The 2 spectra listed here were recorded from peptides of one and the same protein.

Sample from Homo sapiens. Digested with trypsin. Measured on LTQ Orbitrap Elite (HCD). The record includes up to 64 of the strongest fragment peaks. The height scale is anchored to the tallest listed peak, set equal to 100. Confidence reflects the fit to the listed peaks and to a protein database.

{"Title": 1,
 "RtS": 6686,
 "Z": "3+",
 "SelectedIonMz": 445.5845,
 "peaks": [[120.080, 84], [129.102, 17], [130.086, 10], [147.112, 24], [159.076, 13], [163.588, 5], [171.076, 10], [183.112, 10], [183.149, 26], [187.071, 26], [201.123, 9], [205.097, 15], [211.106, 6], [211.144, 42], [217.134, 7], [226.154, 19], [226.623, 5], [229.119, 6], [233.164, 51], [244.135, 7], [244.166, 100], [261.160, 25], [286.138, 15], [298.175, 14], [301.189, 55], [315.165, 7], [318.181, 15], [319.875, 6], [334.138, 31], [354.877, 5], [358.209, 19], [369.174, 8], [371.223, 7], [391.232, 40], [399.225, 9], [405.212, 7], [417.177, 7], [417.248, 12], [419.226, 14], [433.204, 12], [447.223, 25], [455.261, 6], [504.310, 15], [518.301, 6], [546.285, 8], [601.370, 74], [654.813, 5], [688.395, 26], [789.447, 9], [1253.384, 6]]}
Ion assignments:
- 120.080: imm(F)
- 129.102: y1-H2O
- 130.086: y1-NH3
- 147.112: y1
- 159.076: int GE-CO
- 183.112: int VT-H2O
- 183.149: int PL-CO
- 187.071: int GE
- 201.123: int VT
- 205.097: int FG
- 211.106: int EV-H2O
- 211.144: int PL
- 226.154: y2-H2O
- 229.119: int EV
- 233.164: a2
- 244.166: y2
- 261.160: b2
- 286.138: int GEV
- 298.175: int SPL
- 301.189: y5++
- 318.181: b3
- 334.138: int FGE
- 358.209: int PLF
- 391.232: y3
- 399.225: int TSPL
- 419.226: a4
- 433.204: int FGEV
- 447.223: b4
- 455.261: int PLFP
- 504.310: y4
- 546.285: b5
- 601.370: y5
- 688.395: y6
- 789.447: y7
Hits:
* LFGEVTSPLFPK: 0.99

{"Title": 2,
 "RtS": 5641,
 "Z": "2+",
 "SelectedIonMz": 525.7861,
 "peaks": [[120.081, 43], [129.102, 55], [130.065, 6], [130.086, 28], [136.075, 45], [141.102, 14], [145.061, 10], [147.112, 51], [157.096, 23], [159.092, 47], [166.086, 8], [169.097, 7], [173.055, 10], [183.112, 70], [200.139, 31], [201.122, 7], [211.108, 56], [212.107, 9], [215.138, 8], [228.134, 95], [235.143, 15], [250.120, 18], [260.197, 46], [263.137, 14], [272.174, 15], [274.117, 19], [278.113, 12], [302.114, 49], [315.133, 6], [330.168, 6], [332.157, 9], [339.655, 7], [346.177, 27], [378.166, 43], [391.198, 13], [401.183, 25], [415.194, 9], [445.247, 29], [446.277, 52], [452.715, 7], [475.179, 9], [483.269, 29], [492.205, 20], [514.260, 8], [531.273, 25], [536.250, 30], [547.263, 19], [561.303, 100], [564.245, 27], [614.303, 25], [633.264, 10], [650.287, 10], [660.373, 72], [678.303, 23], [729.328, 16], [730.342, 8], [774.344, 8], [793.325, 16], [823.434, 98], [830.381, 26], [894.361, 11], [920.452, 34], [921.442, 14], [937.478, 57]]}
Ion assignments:
- 129.102: y1-H2O
- 130.086: y1-NH3
- 136.075: imm(Y)
- 147.112: y1
- 159.092: imm(W)
- 200.139: a2
- 211.108: b2-NH3
- 228.134: b2
- 235.143: int YV-CO
- 250.120: int NY-CO
- 260.197: y2
- 263.137: int YV
- 274.117: int DW-CO
- 278.113: int NY
- 302.114: int DW
- 378.166: int YVD
- 391.198: b3
- 401.183: int VDW
- 446.277: y3
- 492.205: int NYVD
- 561.303: y4
- 564.245: int YVDW
- 660.373: y5
- 774.344: b6-NH3
- 823.434: y6
- 920.452: y7-NH3
- 937.478: y7
Hits:
* LNYVDWIK: 0.99

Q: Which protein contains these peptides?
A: Complement C1r subcomponent (C1R, P00736).

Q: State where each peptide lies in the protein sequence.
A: LFGEVTSPLFPK (25-36), LNYVDWIK (691-698).

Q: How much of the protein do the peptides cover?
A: In residues: 20 of 705, or 3%.